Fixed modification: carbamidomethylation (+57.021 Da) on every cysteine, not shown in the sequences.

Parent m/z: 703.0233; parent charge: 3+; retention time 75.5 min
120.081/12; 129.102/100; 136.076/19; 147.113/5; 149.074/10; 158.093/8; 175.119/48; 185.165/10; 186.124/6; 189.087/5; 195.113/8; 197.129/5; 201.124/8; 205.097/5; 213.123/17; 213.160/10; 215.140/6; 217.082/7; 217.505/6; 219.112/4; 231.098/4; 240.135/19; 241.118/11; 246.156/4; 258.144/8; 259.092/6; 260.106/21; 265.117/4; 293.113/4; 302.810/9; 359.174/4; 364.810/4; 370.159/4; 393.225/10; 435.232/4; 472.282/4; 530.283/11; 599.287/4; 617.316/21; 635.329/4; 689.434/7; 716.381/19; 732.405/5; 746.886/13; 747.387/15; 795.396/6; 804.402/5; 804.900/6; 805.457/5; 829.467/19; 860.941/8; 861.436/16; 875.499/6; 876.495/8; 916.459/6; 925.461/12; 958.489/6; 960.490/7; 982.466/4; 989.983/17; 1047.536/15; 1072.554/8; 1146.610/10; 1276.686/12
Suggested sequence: KEELDTYRNELVSHFAR (confidence 99%)
Share of listed intensity explained: 54%
Bonds covered: 13 of 16
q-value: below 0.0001
Source protein: Z-ring associated protein G (PMI3667, B4EXL7)
Taxon: Proteus mirabilis
Neutral mass: 2106.048 Da
Order not shown by the fragments: T6-R8, N9-E10
Identified fragments:
120.081/12 = F immonium; 129.102/100 = ?; 136.076/19 = Y immonium; 147.113/5 = ?; 149.074/10 = ?; 158.093/8 = y1-17; 175.119/48 = y1; 185.165/10 = int LV-28; 186.124/6 = ?; 189.087/5 = int DT-28; 195.113/8 = ?; 197.129/5 = ?; 201.124/8 = ?; 205.097/5 = ?; 213.123/17 = ?; 213.160/10 = int LV; 215.140/6 = ?; 217.082/7 = int DT; 217.505/6 = ?; 219.112/4 = int FA; 231.098/4 = int EE-28; 240.135/19 = b2-18; 241.118/11 = b2-17; 246.156/4 = y2; 258.144/8 = b2; 259.092/6 = int EE; 260.106/21 = ?; 265.117/4 = int TY; 293.113/4 = ?; 302.810/9 = ?; 359.174/4 = ?; 364.810/4 = ?; 370.159/4 = b3-17; 393.225/10 = y3; 435.232/4 = ?; 472.282/4 = ?; 530.283/11 = y4; 599.287/4 = ?; 617.316/21 = y5; 635.329/4 = ?; 689.434/7 = ?; 716.381/19 = y6; 732.405/5 = ?; 746.886/13 = y12(2+); 747.387/15 = y12(2+) M+1; 795.396/6 = y13-18(2+); 804.402/5 = y13(2+); 804.900/6 = y13(2+) M+1; 805.457/5 = ?; 829.467/19 = y7; 860.941/8 = y14(2+); 861.436/16 = y14(2+) M+1; 875.499/6 = ?; 876.495/8 = ?; 916.459/6 = y15-18(2+); 925.461/12 = y15(2+); 958.489/6 = ?; 960.490/7 = ?; 982.466/4 = ?; 989.983/17 = y16(2+); 1047.536/15 = ?; 1072.554/8 = y9; 1146.610/10 = ?; 1276.686/12 = ?

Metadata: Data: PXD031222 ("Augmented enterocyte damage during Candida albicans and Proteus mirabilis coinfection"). Organisms in this study: Candida albicans and Proteus mirabilis HI4320. Digest: trypsin. Instrument of acquisition: Q Exactive HF.